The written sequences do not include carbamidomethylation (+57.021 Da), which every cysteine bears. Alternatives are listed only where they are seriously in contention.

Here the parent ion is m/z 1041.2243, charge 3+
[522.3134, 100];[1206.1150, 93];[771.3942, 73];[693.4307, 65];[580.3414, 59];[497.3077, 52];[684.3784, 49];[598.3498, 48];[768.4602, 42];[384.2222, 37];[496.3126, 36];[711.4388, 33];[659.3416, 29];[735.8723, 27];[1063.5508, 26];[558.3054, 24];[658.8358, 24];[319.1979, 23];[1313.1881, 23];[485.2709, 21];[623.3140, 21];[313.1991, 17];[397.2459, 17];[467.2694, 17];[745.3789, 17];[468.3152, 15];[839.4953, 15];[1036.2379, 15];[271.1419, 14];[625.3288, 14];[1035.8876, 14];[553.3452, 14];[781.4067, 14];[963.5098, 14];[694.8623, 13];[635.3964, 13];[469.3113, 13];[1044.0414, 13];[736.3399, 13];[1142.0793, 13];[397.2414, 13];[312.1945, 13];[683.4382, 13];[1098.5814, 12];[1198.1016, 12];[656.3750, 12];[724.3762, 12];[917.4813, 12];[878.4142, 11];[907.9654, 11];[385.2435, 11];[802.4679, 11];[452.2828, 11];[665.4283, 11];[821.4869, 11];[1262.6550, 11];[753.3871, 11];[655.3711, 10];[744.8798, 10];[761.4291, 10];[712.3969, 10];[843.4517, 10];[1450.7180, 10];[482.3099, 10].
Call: GIAAALTLGASAAQIGTAFLATDESNALPIHR
Estimated probability: 90%
Elemental formula: C137H225N39O44
Calculated monoisotopic mass: 3120.6568 Da
Error: -1.8 ppm
Backbone bonds with an ion: 10 of 31
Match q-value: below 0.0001
Order taken from the database: G1-A5, A12-Q14, I15-A27, P29-R32
Fragment ions:
* 384.2222 = b5
* 385.2435 = LTLG internal
* 469.3113 = a6
* 497.3077 = b6
* 522.3134 = y4
* 580.3414 = b7-H2O
* 598.3498 = b7
* 635.3964 = y5
* 683.4382 = a8
* 693.4307 = b8-H2O
* 711.4388 = b8
* 768.4602 = b9
* 821.4869 = b10-H2O
* 839.4953 = b10
* 963.5098 = y18++
* 1098.5814 = y21++
* 1142.0793 = y22++
* 1206.1150 = y24++
* 1262.6550 = y25++
* 1313.1881 = y26++

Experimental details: This one is from Flavobacterium sp. F52. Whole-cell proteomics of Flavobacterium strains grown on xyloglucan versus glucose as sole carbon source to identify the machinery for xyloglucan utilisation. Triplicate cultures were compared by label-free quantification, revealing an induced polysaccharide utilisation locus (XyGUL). Cultures harvested at mid-late growth, lysed by boiling in LDS buffer, single SDS-PAGE gel band excised, reduced/alkylated, trypsin digested; nanoLC-ESI-MS/MS on Orbitrap Fusion, 60 min gradient, 25 cm column; MaxQuant LFQ. The proteins were cleaved with trypsin. Acquisition was done on Orbitrap Fusion.